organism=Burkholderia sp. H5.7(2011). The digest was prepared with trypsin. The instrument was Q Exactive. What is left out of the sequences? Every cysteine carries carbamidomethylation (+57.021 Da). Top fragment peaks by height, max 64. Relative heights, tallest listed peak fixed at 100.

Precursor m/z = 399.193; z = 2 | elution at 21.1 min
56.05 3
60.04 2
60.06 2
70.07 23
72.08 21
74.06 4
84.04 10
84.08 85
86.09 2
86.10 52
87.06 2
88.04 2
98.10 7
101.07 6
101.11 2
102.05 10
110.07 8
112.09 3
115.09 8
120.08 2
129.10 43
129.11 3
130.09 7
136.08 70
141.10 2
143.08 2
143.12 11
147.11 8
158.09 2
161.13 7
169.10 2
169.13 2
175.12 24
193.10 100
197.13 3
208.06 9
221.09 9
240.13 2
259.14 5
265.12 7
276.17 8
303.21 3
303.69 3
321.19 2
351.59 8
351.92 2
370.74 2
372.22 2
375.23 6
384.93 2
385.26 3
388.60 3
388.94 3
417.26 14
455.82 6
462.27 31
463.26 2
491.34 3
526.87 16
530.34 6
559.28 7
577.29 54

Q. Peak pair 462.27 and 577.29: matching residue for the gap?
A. Subtraction gives 115.02, which matches the residue mass of aspartate (D) (115.03).

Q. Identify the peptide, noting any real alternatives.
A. GYDSVTR
Confidence: 99%
Next best: none

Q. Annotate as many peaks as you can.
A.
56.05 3 unknown
60.04 2 imm S
60.06 2 unknown
70.07 23 unknown
72.08 21 imm V
74.06 4 imm T
84.04 10 unknown
84.08 85 unknown
86.09 2 unknown
86.10 52 unknown
87.06 2 unknown
88.04 2 imm D
98.10 7 unknown
101.07 6 unknown
101.11 2 unknown
102.05 10 unknown
110.07 8 unknown
112.09 3 imm R-NH3
115.09 8 unknown
120.08 2 unknown
129.10 43 unknown
129.11 3 imm R
130.09 7 unknown
136.08 70 imm Y
141.10 2 unknown
143.08 2 unknown
143.12 11 unknown
147.11 8 unknown
158.09 2 y1-NH3
161.13 7 unknown
169.10 2 unknown
169.13 2 unknown
175.12 24 y1
193.10 100 a2
197.13 3 unknown
208.06 9 unknown
221.09 9 b2
240.13 2 unknown
259.14 5 y2-NH3
265.12 7 unknown
276.17 8 y2
303.21 3 unknown
303.69 3 unknown
321.19 2 unknown
351.59 8 unknown
351.92 2 unknown
370.74 2 unknown
372.22 2 unknown
375.23 6 y3
384.93 2 unknown
385.26 3 unknown
388.60 3 unknown
388.94 3 unknown
417.26 14 unknown
455.82 6 unknown
462.27 31 y4
463.26 2 unknown
491.34 3 unknown
526.87 16 unknown
530.34 6 unknown
559.28 7 y5-H2O
577.29 54 y5

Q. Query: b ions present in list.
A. b2.

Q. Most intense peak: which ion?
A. At m/z 193.10: a2, corresponding to the first 2 residues (GY), charge 1+, minus CO.

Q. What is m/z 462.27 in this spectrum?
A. That peak, m/z 462.27, is y4: the last 4 residues (SVTR), charge 1+.